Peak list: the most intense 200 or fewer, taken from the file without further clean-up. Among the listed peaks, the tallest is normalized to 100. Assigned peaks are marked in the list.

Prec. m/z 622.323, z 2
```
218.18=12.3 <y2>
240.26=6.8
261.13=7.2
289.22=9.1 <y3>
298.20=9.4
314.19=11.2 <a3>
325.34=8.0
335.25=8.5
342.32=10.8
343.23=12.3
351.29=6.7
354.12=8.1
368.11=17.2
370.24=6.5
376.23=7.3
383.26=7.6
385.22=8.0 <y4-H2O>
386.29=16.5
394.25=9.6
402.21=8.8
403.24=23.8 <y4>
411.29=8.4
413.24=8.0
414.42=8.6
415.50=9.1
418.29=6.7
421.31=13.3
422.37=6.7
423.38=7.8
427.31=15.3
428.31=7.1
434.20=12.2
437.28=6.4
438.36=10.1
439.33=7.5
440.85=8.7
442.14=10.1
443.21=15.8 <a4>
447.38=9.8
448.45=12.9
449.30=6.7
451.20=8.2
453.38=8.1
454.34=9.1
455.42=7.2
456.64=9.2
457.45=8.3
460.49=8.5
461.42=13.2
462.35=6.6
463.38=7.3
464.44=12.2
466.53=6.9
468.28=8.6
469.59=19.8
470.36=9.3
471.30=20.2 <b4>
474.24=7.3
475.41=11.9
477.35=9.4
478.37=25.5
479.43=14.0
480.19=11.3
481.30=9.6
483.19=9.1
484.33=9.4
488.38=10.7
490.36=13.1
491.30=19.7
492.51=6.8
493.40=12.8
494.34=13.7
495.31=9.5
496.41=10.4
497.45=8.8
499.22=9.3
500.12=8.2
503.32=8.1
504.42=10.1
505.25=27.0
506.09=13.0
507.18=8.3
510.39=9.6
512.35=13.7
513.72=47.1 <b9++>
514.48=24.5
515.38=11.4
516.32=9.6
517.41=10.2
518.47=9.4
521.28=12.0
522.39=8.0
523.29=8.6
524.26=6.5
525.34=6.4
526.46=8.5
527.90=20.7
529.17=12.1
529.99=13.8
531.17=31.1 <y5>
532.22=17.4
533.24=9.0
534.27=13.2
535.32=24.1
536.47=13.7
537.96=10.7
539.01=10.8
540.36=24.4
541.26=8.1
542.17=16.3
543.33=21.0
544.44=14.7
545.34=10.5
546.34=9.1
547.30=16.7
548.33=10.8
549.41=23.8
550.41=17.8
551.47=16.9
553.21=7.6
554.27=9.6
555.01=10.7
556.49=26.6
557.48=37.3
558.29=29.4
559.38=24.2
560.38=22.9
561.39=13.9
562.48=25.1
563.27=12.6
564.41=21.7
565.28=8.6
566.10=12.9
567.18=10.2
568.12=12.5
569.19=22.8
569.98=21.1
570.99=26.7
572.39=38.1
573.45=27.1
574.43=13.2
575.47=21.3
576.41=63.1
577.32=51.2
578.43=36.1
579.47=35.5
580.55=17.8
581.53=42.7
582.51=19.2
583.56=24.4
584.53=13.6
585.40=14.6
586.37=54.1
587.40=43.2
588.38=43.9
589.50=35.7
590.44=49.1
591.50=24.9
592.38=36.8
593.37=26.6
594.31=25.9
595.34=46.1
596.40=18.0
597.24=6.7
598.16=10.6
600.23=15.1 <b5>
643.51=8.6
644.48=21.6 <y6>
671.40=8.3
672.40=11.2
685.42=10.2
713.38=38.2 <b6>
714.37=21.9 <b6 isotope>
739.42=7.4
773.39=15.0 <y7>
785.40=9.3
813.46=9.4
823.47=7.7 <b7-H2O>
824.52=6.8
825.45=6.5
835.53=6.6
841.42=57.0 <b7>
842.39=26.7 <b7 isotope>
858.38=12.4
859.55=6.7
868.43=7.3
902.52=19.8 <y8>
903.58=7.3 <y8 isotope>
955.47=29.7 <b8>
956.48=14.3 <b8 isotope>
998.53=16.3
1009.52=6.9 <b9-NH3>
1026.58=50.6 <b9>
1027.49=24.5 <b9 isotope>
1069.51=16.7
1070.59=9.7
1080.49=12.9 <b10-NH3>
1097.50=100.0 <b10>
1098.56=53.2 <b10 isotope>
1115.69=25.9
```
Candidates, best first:
1. ANREEIQNAAK	secure, 99%
Calculated mass: 1242.6317 Da; Cleavages seen: 8 of 10; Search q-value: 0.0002; Precursor neutral mass: 1242.631 Da; Stretches of unproven order: A1-R3

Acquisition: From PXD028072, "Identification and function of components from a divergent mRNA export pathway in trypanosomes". The material is from Trypanosoma cruzi Dm28c. Recorded for this sample: strain: Dm28c; genotype: wild type. Enzyme used for proteolysis: trypsin. MS used: LTQ Orbitrap XL ETD. Fragment masses are of low resolution, good to about 0.5 m/z.